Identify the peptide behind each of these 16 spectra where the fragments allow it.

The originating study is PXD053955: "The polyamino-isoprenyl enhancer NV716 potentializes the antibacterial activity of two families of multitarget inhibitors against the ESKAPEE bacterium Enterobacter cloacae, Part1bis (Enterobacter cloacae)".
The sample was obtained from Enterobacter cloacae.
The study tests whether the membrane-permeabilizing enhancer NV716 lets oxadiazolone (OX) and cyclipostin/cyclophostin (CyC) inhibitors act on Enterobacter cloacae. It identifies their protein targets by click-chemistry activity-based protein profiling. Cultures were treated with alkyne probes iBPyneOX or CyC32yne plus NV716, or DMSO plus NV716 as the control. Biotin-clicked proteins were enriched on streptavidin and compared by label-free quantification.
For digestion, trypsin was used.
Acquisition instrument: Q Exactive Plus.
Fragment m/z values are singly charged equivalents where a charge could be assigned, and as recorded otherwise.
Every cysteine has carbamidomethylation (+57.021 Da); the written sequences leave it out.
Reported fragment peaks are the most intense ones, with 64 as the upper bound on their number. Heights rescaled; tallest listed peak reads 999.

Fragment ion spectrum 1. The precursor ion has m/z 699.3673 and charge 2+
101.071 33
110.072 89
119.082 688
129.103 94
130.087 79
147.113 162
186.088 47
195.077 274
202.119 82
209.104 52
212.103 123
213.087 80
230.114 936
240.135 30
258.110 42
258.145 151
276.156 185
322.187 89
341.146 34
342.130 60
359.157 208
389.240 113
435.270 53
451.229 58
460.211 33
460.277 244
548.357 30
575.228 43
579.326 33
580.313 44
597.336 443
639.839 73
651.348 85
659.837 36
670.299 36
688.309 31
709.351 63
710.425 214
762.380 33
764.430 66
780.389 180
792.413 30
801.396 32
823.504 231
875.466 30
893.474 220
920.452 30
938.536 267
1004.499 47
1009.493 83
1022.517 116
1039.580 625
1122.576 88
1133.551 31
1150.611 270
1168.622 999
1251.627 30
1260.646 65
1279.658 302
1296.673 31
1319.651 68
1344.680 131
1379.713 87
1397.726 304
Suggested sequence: TQETDLLHAIEK (0.99)
Molecular formula: C60H100N16O22 | Monoisotopic mass: 1396.7198 Da | Intensity explained: 75% | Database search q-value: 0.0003
Matched peaks: 101.071 is Q immonium; 110.072 is H immonium; 129.103 is y_1-H2O; 130.087 is y_1-NH3; 147.113 is y_1; 202.119 is a_2; 209.104 is internal HA; 212.103 is b_2-H2O; 213.087 is b_2-NH3; 230.114 is b_2; 258.110 is internal QE; 258.145 is y_2-H2O; 276.156 is y_2; 322.187 is internal LHA; 341.146 is b_3-H2O; 342.130 is b_3-NH3; 359.157 is b_3; 389.240 is y_3; 435.270 is internal LLHA; 451.229 is internal HAIE; 460.211 is b_4; 460.277 is y_4; 575.228 is b_5; 579.326 is y_5-H2O; 580.313 is y_5-NH3; 597.336 is y_5; 639.839 is y_11-H2O^2+; 670.299 is b_6-H2O; 688.309 is b_6; 710.425 is y_6; 801.396 is b_7; 823.504 is y_7; 920.452 is b_8-H2O; 938.536 is y_8; 1009.493 is b_9; 1039.580 is y_9; 1122.576 is b_10; 1150.611 is y_10-H2O; 1168.622 is y_10; 1251.627 is b_11; 1279.658 is y_11-NH3; 1296.673 is y_11; 1397.726 is p

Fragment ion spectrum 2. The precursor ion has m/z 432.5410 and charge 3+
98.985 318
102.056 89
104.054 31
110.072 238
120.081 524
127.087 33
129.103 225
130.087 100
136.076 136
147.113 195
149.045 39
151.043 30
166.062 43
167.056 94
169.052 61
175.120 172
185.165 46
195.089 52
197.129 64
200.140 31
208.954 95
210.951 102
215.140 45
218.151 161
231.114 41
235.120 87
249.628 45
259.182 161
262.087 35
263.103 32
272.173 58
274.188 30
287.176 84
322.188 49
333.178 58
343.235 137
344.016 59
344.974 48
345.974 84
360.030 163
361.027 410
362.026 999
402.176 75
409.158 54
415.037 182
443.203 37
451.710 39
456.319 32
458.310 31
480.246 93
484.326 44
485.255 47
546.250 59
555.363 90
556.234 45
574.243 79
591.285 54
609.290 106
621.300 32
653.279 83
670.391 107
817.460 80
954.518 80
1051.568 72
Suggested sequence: FGHTMIEFDAK (0.99)
Molecular formula: C59H86N14O17S | Monoisotopic mass: 1294.6016 Da | Intensity explained: 30% | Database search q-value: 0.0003 | Protein match: Glycerophosphodiester phosphodiesterase (ugpQ, A0A7H8UD76) | Protein's organism: Enterobacter cloacae
Matched peaks: 102.056 is E immonium; 104.054 is M immonium; 110.072 is H immonium; 120.081 is F immonium; 129.103 is y_1-H2O; 130.087 is y_1-NH3; 147.113 is y_1; 200.140 is y_2-H2O; 218.151 is y_2; 333.178 is y_3; 443.203 is b_4; 480.246 is y_4; 546.250 is a_5; 556.234 is b_5-H2O; 574.243 is b_5; 609.290 is y_5

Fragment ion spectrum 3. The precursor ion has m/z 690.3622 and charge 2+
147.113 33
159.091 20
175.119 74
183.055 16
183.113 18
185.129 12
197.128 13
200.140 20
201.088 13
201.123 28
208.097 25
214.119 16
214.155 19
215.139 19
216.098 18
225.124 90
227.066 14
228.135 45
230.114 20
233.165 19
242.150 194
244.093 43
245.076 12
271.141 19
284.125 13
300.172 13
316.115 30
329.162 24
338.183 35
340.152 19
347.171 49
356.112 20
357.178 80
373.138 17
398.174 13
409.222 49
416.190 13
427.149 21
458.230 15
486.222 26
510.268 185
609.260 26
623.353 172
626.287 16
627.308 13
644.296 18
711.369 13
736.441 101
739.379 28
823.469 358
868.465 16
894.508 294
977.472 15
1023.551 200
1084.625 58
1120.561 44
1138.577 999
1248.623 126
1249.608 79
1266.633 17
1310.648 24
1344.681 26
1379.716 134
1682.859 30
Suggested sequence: LQDEASLITAYR (0.99)
Molecular formula: C60H98N16O21 | Monoisotopic mass: 1378.7092 Da | Intensity explained: 84% | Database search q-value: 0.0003 | Protein match: Tar ligand binding domain-containing protein (HWQ14_16170, A0A7H8UGV2) | Protein's organism: Enterobacter cloacae
Matched peaks: 175.119 is y_1; 183.113 is internal SL-H2O; 197.128 is internal IT-H2O; 201.088 is internal EA; 201.123 is internal SL; 214.155 is a_2; 215.139 is internal IT; 216.098 is internal QD-CO; 225.124 is b_2-NH3; 227.066 is internal DE-H2O; 242.150 is b_2; 244.093 is internal QD; 245.076 is internal DE; 316.115 is internal DEA; 338.183 is y_2; 340.152 is b_3-NH3; 357.178 is b_3; 373.138 is internal QDE; 409.222 is y_3; 486.222 is b_4; 510.268 is y_4; 623.353 is y_5; 644.296 is b_6; 736.441 is y_6; 823.469 is y_7; 894.508 is y_8; 1023.551 is y_9; 1120.561 is y_10-H2O; 1138.577 is y_10; 1248.623 is y_11-H2O; 1249.608 is y_11-NH3; 1266.633 is y_11; 1379.716 is p

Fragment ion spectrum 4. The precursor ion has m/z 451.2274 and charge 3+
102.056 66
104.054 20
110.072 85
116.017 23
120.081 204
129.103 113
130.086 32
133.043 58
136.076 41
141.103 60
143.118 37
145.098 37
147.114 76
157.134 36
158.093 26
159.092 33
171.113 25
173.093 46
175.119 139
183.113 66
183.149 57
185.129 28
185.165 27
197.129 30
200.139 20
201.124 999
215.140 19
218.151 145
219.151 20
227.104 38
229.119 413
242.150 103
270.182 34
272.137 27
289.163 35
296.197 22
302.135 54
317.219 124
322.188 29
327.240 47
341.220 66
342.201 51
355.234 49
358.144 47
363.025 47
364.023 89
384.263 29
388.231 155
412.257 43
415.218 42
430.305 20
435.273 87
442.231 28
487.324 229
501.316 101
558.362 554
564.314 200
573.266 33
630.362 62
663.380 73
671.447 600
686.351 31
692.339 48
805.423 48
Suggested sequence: TAELFCEIVNR (0.90)
Molecular formula: C58H94N16O19S | Monoisotopic mass: 1350.6602 Da | Intensity explained: 17% | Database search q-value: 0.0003 | Protein match: Ribonuclease T (rnt, A0A330GBP3) | Protein's organism: Enterobacter cloacae
Matched peaks: 102.056 is E immonium; 120.081 is F immonium; 133.043 is C(cam) immonium; 145.098 is a_2; 158.093 is y_1-NH3; 173.093 is b_2; 175.119 is y_1; 272.137 is y_2-NH3; 289.163 is y_2; 302.135 is b_3; 388.231 is y_3; 415.218 is b_4; 501.316 is y_4; 630.362 is y_5

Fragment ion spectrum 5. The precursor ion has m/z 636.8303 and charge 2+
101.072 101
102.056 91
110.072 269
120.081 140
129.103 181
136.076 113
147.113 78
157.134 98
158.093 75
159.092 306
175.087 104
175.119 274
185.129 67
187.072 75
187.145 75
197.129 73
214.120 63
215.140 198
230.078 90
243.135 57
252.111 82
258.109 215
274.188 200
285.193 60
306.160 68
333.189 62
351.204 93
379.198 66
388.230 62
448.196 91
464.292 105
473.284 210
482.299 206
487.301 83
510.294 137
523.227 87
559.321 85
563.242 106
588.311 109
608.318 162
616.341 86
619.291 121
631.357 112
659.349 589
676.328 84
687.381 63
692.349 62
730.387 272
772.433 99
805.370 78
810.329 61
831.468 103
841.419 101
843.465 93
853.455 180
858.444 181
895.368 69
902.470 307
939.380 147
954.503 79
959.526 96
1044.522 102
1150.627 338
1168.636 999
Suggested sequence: ADALSQQGLDVR (0.90)
Molecular formula: C52H89N17O20 | Monoisotopic mass: 1271.6470 Da | Intensity explained: 15% | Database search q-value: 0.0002 | Protein match: SDR family oxidoreductase (HWQ14_02490, A0A7H8UAW7) | Protein's organism: Enterobacter cloacae
Matched peaks: 101.072 is Q immonium; 158.093 is y_1-NH3; 175.119 is y_1; 187.072 is b_2; 258.109 is b_3; 274.188 is y_2; 559.321 is y_5; 687.381 is y_6; 902.470 is y_8

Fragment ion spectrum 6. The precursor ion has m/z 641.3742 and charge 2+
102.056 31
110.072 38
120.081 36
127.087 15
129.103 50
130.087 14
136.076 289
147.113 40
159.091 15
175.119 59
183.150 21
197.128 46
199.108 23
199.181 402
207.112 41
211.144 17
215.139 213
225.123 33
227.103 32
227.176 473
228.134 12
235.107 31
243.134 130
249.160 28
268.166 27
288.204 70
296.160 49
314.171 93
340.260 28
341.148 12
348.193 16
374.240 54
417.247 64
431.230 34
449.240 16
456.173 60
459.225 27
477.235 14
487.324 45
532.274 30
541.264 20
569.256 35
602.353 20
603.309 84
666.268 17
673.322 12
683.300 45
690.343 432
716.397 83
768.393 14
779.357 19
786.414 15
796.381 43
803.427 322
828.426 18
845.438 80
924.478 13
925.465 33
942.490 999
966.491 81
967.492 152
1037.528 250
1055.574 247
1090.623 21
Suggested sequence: IILPENDINLK (0.99)
Molecular formula: C58H100N14O18 | Monoisotopic mass: 1280.7340 Da | Intensity explained: 50% | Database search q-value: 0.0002
Matched peaks: 102.056 is E immonium; 129.103 is y_1-H2O; 130.087 is y_1-NH3; 147.113 is y_1; 183.150 is internal LP-CO; 199.108 is internal PE-CO; 199.181 is a_2; 211.144 is internal LP; 227.103 is internal PE; 227.176 is b_2; 228.134 is internal IN; 340.260 is b_3; 341.148 is internal PEN; 374.240 is y_3; 456.173 is internal PEND; 487.324 is y_4; 569.256 is internal PENDI; 602.353 is y_5; 683.300 is internal PENDIN; 716.397 is y_6; 845.438 is y_7; 924.478 is y_8-H2O; 925.465 is y_8-NH3; 942.490 is y_8; 1055.574 is y_9

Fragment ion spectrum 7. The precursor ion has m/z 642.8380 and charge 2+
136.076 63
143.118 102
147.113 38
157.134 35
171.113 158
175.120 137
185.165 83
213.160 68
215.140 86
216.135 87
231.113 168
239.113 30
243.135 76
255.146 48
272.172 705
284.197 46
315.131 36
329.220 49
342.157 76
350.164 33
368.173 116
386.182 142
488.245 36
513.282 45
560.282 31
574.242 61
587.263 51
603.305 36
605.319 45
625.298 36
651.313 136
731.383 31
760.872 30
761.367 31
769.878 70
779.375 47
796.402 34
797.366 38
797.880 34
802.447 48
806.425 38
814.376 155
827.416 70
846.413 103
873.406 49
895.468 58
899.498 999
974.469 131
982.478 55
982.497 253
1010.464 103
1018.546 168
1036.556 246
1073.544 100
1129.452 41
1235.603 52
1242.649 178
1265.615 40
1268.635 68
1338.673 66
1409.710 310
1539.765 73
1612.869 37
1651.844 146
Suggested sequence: FTHPNTGEIIR (0.90)
Molecular formula: C57H89N17O17 | Monoisotopic mass: 1283.6622 Da | Intensity explained: 30% | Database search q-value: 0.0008 | Protein match: Pseudouridine synthase (rluC, A0A7H8UI97) | Protein's organism: Enterobacter cloacae
Matched peaks: 175.120 is y_1; 231.113 is b_2-H2O; 368.173 is b_3-H2O; 386.182 is b_3; 802.447 is y_7; 899.498 is y_8; 1018.546 is y_9-H2O; 1036.556 is y_9

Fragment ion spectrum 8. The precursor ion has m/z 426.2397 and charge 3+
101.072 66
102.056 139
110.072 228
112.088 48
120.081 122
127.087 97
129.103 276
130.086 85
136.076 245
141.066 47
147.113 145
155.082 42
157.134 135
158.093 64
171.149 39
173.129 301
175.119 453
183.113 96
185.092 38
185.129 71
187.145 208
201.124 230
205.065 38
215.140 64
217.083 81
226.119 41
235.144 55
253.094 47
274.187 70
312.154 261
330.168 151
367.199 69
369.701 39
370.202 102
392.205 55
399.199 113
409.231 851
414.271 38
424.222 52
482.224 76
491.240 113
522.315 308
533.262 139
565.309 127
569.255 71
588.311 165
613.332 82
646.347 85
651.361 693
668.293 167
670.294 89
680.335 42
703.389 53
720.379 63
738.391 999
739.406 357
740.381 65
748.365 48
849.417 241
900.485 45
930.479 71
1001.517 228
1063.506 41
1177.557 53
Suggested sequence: VTHNLVTIHDK (0.90)
Molecular formula: C56H93N17O17 | Monoisotopic mass: 1275.6935 Da | Intensity explained: 17% | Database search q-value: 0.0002 | Protein match: Glycoside hydrolase family 105 protein (HWQ14_13840, A0A7H8UGF9) | Protein's organism: Enterobacter cloacae
Matched peaks: 110.072 is H immonium; 129.103 is y_1-H2O; 130.086 is y_1-NH3; 147.113 is y_1; 173.129 is a_2; 183.113 is b_2-H2O; 201.124 is b_2; 399.199 is y_3; 565.309 is b_5; 613.332 is y_5

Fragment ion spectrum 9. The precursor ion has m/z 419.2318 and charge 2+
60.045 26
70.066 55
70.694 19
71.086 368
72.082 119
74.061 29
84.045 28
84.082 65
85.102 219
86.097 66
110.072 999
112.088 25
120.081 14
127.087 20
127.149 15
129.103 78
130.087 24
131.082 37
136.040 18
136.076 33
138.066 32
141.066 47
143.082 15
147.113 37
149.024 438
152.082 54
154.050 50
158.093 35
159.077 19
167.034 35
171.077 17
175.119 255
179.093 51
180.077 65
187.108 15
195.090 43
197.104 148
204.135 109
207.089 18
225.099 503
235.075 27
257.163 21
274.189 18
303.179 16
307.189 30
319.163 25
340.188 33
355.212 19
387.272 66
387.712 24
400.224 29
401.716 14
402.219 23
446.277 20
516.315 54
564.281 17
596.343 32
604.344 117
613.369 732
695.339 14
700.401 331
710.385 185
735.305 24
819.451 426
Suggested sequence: HSPEIVR (0.99)
Molecular formula: C36H60N12O11 | Monoisotopic mass: 836.4505 Da | Intensity explained: 55% | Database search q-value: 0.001 | Protein match: Glycosyltransferase family 4 protein (HWQ14_12965, A0A7H8UG08) | Protein's organism: Enterobacter cloacae
Matched peaks: 60.045 is S immonium; 70.066 is P immonium; 72.082 is V immonium; 84.045 is E-H2O immonium; 86.097 is L/I immonium; 110.072 is H immonium; 112.088 is R-NH3 immonium; 158.093 is y_1-NH3; 175.119 is y_1; 197.104 is a_2; 207.089 is b_2-H2O; 225.099 is b_2; 257.163 is y_2-NH3; 274.189 is y_2; 307.189 is y_5^2+; 340.188 is internal PEI; 387.272 is y_3; 516.315 is y_4; 564.281 is b_5; 596.343 is y_5-NH3; 613.369 is y_5; 700.401 is y_6

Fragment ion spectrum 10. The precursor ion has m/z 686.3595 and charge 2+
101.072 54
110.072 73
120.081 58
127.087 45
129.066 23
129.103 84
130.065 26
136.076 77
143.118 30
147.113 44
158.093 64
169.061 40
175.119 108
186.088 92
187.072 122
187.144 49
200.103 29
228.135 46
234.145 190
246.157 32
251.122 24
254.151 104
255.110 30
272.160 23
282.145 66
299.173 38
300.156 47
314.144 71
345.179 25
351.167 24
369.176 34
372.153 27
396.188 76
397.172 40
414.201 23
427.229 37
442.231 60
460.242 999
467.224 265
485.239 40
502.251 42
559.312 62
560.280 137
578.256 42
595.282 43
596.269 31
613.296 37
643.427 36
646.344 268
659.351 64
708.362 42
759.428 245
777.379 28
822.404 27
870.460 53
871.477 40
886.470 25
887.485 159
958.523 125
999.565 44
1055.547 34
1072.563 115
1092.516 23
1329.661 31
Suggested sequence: EGINAQISVPESK (0.99)
Molecular formula: C58H98N16O22 | Monoisotopic mass: 1370.7042 Da | Intensity explained: 72% | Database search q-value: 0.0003
Matched peaks: 101.072 is Q immonium; 129.103 is y_1-H2O; 147.113 is y_1; 158.093 is internal NA-CO; 169.061 is b_2-H2O; 186.088 is internal NA; 187.072 is b_2; 200.103 is internal AQ; 228.135 is internal IN; 234.145 is y_2; 272.160 is a_3; 282.145 is b_3-H2O; 299.173 is internal INA; 300.156 is b_3; 345.179 is y_3-H2O; 396.188 is b_4-H2O; 397.172 is b_4-NH3; 414.201 is b_4; 427.229 is internal INAQ; 442.231 is y_4-H2O; 460.242 is y_4; 467.224 is b_5-H2O; 485.239 is b_5; 559.312 is y_5; 595.282 is b_6-H2O; 596.269 is b_6-NH3; 613.296 is b_6; 646.344 is y_6; 759.428 is y_7; 870.460 is y_8-NH3; 887.485 is y_8; 958.523 is y_9; 1055.547 is y_10-NH3; 1072.563 is y_10

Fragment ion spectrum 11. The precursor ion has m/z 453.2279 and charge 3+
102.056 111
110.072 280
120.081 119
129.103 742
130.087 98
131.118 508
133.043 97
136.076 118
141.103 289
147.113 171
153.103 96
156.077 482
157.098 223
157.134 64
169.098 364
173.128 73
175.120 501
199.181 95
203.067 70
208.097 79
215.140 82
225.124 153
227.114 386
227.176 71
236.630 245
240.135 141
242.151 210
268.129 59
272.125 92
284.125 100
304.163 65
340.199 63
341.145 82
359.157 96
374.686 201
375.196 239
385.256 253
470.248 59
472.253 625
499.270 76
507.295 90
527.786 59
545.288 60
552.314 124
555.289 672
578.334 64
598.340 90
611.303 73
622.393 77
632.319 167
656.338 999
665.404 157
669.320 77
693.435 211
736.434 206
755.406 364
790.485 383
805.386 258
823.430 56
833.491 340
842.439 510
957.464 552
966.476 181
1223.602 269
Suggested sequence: QGITLQNDSPER (0.55)
Matched peaks: 102.056 is E immonium; 175.120 is y_1; 304.163 is y_2; 359.157 is y_6^2+; 755.406 is b_7; 957.464 is b_9

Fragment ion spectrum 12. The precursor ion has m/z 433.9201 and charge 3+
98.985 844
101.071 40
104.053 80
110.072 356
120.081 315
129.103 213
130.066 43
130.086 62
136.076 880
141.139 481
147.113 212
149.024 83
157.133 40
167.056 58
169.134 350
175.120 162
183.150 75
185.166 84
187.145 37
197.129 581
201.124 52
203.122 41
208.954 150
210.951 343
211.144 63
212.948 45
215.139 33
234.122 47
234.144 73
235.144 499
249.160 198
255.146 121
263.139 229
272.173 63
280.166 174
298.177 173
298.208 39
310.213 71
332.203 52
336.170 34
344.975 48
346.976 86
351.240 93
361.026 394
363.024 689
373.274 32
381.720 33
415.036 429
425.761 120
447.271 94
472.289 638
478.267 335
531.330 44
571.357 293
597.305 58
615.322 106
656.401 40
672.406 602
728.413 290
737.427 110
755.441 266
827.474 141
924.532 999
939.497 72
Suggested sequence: VYLPVLHPFSK (0.99)
Molecular formula: C65H98N14O14 | Monoisotopic mass: 1298.7387 Da | Intensity explained: 37% | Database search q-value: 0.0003
Matched peaks: 110.072 is H immonium; 120.081 is F immonium; 129.103 is y_1-H2O; 130.086 is y_1-NH3; 136.076 is Y immonium; 147.113 is y_1; 234.144 is y_2; 235.144 is a_2; 263.139 is b_2; 310.213 is internal LPV; 447.271 is internal PVLH; 478.267 is y_4; 597.305 is y_5-H2O; 615.322 is y_5; 728.413 is y_6; 827.474 is y_7; 924.532 is y_8

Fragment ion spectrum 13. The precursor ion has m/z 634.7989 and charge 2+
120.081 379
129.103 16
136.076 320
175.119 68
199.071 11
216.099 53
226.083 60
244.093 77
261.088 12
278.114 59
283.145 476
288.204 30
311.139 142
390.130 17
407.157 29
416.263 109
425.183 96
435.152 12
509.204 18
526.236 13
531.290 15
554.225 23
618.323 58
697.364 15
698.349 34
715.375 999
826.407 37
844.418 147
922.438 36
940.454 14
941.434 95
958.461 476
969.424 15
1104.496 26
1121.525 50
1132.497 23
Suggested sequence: FYNEPSDQLR (0.99)
Molecular formula: C56H81N15O19 | Monoisotopic mass: 1267.5833 Da | Intensity explained: 96% | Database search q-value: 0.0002
Matched peaks: 120.081 is F immonium; 136.076 is Y immonium; 175.119 is y_1; 216.099 is internal NE-CO; 226.083 is internal NE-H2O; 244.093 is internal NE; 278.114 is internal YN; 283.145 is a_2; 288.204 is y_2; 311.139 is b_2; 407.157 is internal YNE; 416.263 is y_3; 425.183 is b_3; 531.290 is y_4; 554.225 is b_4; 618.323 is y_5; 697.364 is y_6-H2O; 698.349 is y_6-NH3; 715.375 is y_6; 826.407 is y_7-H2O; 844.418 is y_7; 940.454 is y_8-H2O; 941.434 is y_8-NH3; 958.461 is y_8; 1104.496 is y_9-NH3; 1121.525 is y_9

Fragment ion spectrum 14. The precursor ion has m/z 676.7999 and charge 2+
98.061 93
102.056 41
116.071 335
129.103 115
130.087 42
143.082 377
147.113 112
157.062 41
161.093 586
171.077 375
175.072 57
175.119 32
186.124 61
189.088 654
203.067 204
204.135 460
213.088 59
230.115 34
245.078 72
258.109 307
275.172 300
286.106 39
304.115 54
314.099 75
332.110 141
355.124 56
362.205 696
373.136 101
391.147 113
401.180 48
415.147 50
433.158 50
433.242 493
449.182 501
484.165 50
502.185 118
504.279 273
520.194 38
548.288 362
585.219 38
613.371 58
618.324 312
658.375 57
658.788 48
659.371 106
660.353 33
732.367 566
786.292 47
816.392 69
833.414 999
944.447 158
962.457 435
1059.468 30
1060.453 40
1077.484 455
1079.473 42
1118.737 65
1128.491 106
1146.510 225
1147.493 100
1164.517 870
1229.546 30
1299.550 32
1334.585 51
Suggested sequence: STSDETNNAASAGK (0.99)
Molecular formula: C51H85N17O26 | Monoisotopic mass: 1351.5852 Da | Intensity explained: 82% | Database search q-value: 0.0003 | Protein match: Catalase-peroxidase (katG, A0A7H8UBD6) | Protein's organism: Enterobacter cloacae
Matched peaks: 102.056 is E immonium; 129.103 is y_1-H2O; 130.087 is y_1-NH3; 143.082 is internal AA; 147.113 is y_1; 161.093 is a_2; 171.077 is b_2-H2O; 175.072 is internal SD-CO; 186.124 is y_2-H2O; 189.088 is b_2; 203.067 is internal SD; 204.135 is y_2; 230.115 is internal AAS; 245.078 is internal DE; 258.109 is b_3-H2O; 275.172 is y_3; 286.106 is internal TSD-H2O; 304.115 is internal TSD; 314.099 is internal SDE-H2O; 332.110 is internal SDE; 362.205 is y_4; 373.136 is b_4-H2O; 391.147 is b_4; 401.180 is internal TNNA; 433.158 is internal TSDE; 433.242 is y_5; 502.185 is b_5-H2O; 504.279 is y_6; 520.194 is b_5; 618.324 is y_7; 732.367 is y_8; 816.392 is y_9-NH3; 833.414 is y_9; 944.447 is y_10-H2O; 962.457 is y_10; 1059.468 is y_11-H2O; 1060.453 is y_11-NH3; 1077.484 is y_11; 1146.510 is y_12-H2O; 1147.493 is y_12-NH3; 1164.517 is y_12

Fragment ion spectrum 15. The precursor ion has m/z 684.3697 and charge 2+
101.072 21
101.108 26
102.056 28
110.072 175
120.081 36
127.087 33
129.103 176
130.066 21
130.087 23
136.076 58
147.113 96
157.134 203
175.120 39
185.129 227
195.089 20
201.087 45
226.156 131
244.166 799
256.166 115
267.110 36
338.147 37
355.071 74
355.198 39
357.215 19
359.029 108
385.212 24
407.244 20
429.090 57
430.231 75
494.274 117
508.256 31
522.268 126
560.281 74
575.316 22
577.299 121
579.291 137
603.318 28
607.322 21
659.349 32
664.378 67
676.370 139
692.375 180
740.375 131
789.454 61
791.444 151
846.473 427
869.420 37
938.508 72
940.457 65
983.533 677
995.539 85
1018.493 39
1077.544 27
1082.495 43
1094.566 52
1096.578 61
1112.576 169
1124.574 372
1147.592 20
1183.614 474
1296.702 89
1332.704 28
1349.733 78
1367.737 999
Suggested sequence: ALAEHGIVFGEPK (0.99)
Molecular formula: C63H98N16O18 | Monoisotopic mass: 1366.7245 Da | Intensity explained: 86% | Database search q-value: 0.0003
Matched peaks: 101.108 is K immonium; 102.056 is E immonium; 110.072 is H immonium; 120.081 is F immonium; 129.103 is y_1-H2O; 130.087 is y_1-NH3; 147.113 is y_1; 157.134 is a_2; 185.129 is b_2; 195.089 is internal HG; 201.087 is internal AE; 226.156 is y_2-H2O; 244.166 is y_2; 256.166 is b_3; 267.110 is internal EH; 338.147 is internal AEH; 355.198 is y_3-H2O; 357.215 is a_4; 385.212 is b_4; 407.244 is internal HGIV; 430.231 is y_4; 494.274 is a_5; 522.268 is b_5; 577.299 is y_5; 579.291 is b_6; 664.378 is a_7; 676.370 is y_6; 692.375 is b_7; 789.454 is y_7; 791.444 is b_8; 846.473 is y_8; 938.508 is b_9; 983.533 is y_9; 995.539 is b_10; 1094.566 is y_10-H2O; 1096.578 is a_11; 1112.576 is y_10; 1124.574 is b_11; 1183.614 is y_11; 1296.702 is y_12; 1367.737 is p

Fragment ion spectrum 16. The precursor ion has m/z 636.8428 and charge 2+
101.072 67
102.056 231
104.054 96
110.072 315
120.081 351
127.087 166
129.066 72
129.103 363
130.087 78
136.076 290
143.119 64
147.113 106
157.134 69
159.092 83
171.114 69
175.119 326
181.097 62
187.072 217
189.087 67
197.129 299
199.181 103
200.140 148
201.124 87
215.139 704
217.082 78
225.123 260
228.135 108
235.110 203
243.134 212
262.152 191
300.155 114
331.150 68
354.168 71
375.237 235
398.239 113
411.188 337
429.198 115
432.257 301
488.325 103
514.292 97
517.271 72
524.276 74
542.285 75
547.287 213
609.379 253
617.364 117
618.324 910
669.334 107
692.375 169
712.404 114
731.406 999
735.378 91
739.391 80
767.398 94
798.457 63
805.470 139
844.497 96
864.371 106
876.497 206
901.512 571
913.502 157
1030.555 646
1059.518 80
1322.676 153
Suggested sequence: EIEGLIADSVAR (0.99)
Molecular formula: C54H93N15O20 | Monoisotopic mass: 1271.6721 Da | Intensity explained: 53% | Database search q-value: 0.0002
Matched peaks: 102.056 is a_1; 143.119 is internal GL-CO; 171.114 is internal GL; 175.119 is y_1; 187.072 is internal EG; 215.139 is a_2; 225.123 is b_2-H2O; 243.134 is b_2; 300.155 is internal IEG; 354.168 is b_3-H2O; 411.188 is b_4-H2O; 429.198 is b_4; 432.257 is y_4; 514.292 is a_5; 524.276 is b_5-H2O; 542.285 is b_5; 547.287 is y_5; 618.324 is y_6; 731.406 is y_7; 844.497 is y_8; 901.512 is y_9; 1030.555 is y_10